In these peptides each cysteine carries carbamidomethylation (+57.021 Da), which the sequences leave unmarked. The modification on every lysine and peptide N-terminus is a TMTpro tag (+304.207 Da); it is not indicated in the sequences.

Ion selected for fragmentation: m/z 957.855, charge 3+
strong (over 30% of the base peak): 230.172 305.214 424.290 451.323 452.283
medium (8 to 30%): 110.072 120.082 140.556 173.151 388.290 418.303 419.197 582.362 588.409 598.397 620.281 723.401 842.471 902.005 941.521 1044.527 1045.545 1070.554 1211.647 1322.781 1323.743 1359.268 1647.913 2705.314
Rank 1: FPSSFAEPLDKGEMEFK
Confidence: 90%
PTMs: only the fixed ones; Molecular formula: C114[13C]21H206N22[15N]6O37S; Calculated monoisotopic mass: 2870.5346 Da; Backbone bonds with an ion: 7 of 16; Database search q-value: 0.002; Species: Mus musculus; Measured neutral mass: 2870.543 Da; Order not shown by the fragments: P2-S4, F5-A6, P8-K11, G12-E15
Identified fragments: 120.082 immonium F; 305.214 intact tag; 419.197 int PSSF; 424.290 a1; 451.323 y1; 452.283 b1; 598.397 y2; 723.401 b4; 941.521 b6; 1044.527 y6; 1070.554 b7

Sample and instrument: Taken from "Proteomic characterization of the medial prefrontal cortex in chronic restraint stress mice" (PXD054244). Sample organism: Mus musculus. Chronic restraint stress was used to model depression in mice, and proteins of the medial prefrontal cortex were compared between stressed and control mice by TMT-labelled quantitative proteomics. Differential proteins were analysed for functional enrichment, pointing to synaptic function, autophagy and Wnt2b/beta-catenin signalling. Conditions of this sample: material: medial prefrontal cortex. Proteolysis was carried out with trypsin. For these measurements the instrument was Orbitrap Fusion Lumos.